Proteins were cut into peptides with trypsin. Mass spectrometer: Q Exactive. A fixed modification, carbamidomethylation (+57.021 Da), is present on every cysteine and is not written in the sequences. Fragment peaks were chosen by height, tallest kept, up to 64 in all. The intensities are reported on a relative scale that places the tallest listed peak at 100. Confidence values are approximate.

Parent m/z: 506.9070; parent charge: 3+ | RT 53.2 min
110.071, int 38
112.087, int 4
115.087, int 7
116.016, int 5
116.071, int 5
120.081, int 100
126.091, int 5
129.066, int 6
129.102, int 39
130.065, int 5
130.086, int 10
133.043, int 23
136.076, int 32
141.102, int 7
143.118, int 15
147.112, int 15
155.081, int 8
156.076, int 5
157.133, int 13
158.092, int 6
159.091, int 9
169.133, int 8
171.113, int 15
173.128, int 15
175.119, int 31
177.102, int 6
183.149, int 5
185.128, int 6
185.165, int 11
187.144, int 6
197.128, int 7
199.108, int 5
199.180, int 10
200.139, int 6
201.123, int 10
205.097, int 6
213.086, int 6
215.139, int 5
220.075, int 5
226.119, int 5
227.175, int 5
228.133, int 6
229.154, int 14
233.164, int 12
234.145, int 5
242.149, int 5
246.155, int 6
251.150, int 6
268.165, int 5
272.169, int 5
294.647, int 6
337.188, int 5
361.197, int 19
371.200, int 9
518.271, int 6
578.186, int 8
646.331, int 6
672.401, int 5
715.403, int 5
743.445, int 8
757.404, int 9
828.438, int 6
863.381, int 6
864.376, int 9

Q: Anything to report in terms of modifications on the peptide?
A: No, there is none to report.

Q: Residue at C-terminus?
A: K, that is, lysine.

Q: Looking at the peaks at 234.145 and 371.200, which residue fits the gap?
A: The match is histidine (H): gap 137.055, residue mass 137.059.

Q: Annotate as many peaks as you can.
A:
imm(H) 110.071
y1-H2O 129.102
y1-NH3 130.086
a1 133.043
y1 147.112
y3-H2O++ 177.102
a2 220.075
y2 234.145
y3 371.200
b5 578.186
y6 757.404
y7 828.438

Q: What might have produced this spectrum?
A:
* CSDTNIACLLHSK	firm